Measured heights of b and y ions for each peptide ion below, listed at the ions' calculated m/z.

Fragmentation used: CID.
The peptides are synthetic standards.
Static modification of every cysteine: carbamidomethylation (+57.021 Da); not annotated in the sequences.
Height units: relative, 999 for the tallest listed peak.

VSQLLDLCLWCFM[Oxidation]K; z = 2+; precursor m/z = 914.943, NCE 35
294.148 50 y(2)
315.166 20 b(3)
428.250 60 b(4)
441.217 210 y(3)
541.334 120 b(5)
601.247 999 y(4)
656.361 160 b(6)
701.322 10 y(10)++
757.864 30 y(11)++
769.445 340 b(7)
787.327 759 y(5)
821.893 150 y(12)++
865.409 60 y(13)++
900.411 330 y(6)
929.476 110 b(8)
1042.560 420 b(9)
1060.441 789 y(7)
1173.525 360 y(8)
1228.639 699 b(10)
1288.552 799 y(9)
1388.670 260 b(11)
1401.636 320 y(10)
1514.720 110 y(11)
1535.739 70 b(12)
1682.774 150 b(13)

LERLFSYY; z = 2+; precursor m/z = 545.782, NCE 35
182.081 390 y(1)
243.134 30 b(2)
345.145 260 y(2)
399.235 100 b(3)
432.177 200 y(3)
455.245 250 b(7)++
512.319 100 b(4)
579.245 60 y(4)
659.388 430 b(5)
692.329 50 y(5)
746.420 320 b(6)
848.430 100 y(6)
909.483 999 b(7)
977.473 10 y(7)

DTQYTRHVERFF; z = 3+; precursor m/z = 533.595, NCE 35
217.082 40 b(2)
345.140 20 b(3)
349.187 30 y(5)++
417.716 70 y(6)++
451.709 80 b(7)++
469.256 100 y(3)
495.767 809 y(7)++
501.244 170 b(8)++
508.204 60 b(4)
546.291 190 y(8)++
565.765 10 b(9)++
598.298 190 y(4)
609.251 20 b(5)
627.823 619 y(9)++
643.815 10 b(10)++
691.852 999 y(10)++
697.367 350 y(5)
717.350 20 b(11)++
742.376 30 y(11)++
765.353 40 b(6)
834.426 40 y(6)
902.411 30 b(7)

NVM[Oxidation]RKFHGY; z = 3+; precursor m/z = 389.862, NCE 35
182.081 169 y(1)
214.119 51 b(2)
239.103 305 y(2)
323.179 17 b(5)++
326.166 17 y(5)++
376.162 34 y(3)
404.217 68 y(6)++
465.242 898 b(7)++
477.734 999 y(7)++
493.753 593 b(8)++
517.255 102 b(4)
523.230 169 y(4)
527.269 457 y(8)++

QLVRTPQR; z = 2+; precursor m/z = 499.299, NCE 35
175.119 549 y(1)
242.150 100 b(2)
251.143 20 y(4)++
299.687 30 b(5)++
303.178 40 y(2)
329.193 50 y(5)++
341.218 120 b(3)
348.214 30 b(6)++
378.727 90 y(6)++
400.230 999 y(3)
412.243 100 b(7)++
435.269 140 y(7)++
501.278 40 y(4)
598.367 140 b(5)
657.379 50 y(5)
695.420 80 b(6)
756.448 80 y(6)
823.478 949 b(7)
869.532 30 y(7)

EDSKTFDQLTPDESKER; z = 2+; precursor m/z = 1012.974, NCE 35
519.289 90 y(4)
561.251 30 b(5)
648.331 270 y(5)
708.320 30 b(6)
763.358 30 y(6)
783.376 60 y(13)++
823.347 200 b(7)
847.423 50 y(14)++
860.411 769 y(7)
861.397 190 b(15)++
890.939 999 y(15)++
948.453 70 y(16)++
951.405 20 b(8)
961.458 410 y(8)
1064.490 50 b(9)
1074.543 160 y(9)
1165.537 100 b(10)
1202.601 430 y(10)
1317.628 150 y(11)
1377.617 100 b(12)
1464.697 120 y(12)
1506.659 30 b(13)
1565.744 130 y(13)
1850.829 20 b(16)

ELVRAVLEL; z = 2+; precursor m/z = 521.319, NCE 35
243.134 999 b(2)
261.145 619 y(2)
342.202 30 b(3)
374.229 300 y(3)
391.250 50 b(7)++
455.771 899 b(8)++
456.797 30 y(8)++
473.297 30 y(4)
498.303 120 b(4)
544.334 20 y(5)
569.341 40 b(5)
668.409 300 b(6)
700.435 80 y(6)
781.493 390 b(7)
799.504 70 y(7)
910.536 260 b(8)

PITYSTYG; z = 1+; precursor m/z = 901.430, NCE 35
312.192 104 b(3)
427.182 15 y(4)
475.255 283 b(4)
562.287 328 b(5)
590.246 89 y(5)
663.335 283 b(6)
691.293 134 y(6)
804.377 30 y(7)
826.398 999 b(7)

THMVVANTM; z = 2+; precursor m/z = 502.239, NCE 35
150.058 67 y(1)
251.106 333 y(2)
365.149 133 y(3)
427.713 999 b(8)++
436.186 666 y(4)
469.223 400 b(4)
535.254 133 y(5)
568.291 466 b(5)
639.328 333 b(6)
753.371 466 b(7)
854.419 533 b(8)

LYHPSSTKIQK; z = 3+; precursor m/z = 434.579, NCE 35
277.155 90 b(2)
343.169 260 b(6)++
388.255 30 y(3)
396.235 30 y(7)++
414.214 140 b(3)
444.761 360 y(8)++
513.291 999 y(9)++
516.350 10 y(4)
578.311 20 b(10)++
594.822 180 y(10)++
704.430 20 y(6)
791.462 40 y(7)
888.515 50 y(8)

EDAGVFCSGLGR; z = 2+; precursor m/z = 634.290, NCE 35
232.140 60 y(2)
245.077 20 b(2)
316.114 40 b(3)
325.158 20 y(6)++
345.224 40 y(3)
373.135 50 b(4)
398.692 20 y(7)++
402.246 80 y(4)
448.226 10 y(8)++
472.204 230 b(5)
476.737 30 y(9)++
489.278 150 y(5)
512.256 160 y(10)++
569.769 60 y(11)++
619.272 200 b(6)
649.309 290 y(6)
779.303 50 b(7)
796.377 999 y(7)
866.335 20 b(8)
895.445 60 y(8)
923.356 30 b(9)
952.467 120 y(9)
1023.504 70 y(10)
1036.440 30 b(10)
1093.462 30 b(11)
1138.531 30 y(11)

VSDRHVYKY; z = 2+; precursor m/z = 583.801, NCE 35
310.176 130 y(2)
347.685 40 b(6)++
429.217 140 b(7)++
433.238 120 y(6)++
458.236 50 b(4)
473.239 130 y(3)
490.751 30 y(7)++
493.264 999 b(8)++
534.267 80 y(8)++
572.308 30 y(4)
595.295 80 b(5)
694.363 470 b(6)
709.367 30 y(5)
857.426 699 b(7)
865.468 20 y(6)
980.495 20 y(7)

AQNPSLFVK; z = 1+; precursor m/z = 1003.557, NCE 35
314.146 30 b(3)
393.250 150 y(3)
411.199 20 b(4)
498.231 70 b(5)
506.334 120 y(4)
593.366 90 y(5)
611.315 110 b(6)
690.419 999 y(6)
758.383 280 b(7)
804.461 420 y(7)
857.452 410 b(8)
932.520 10 y(8)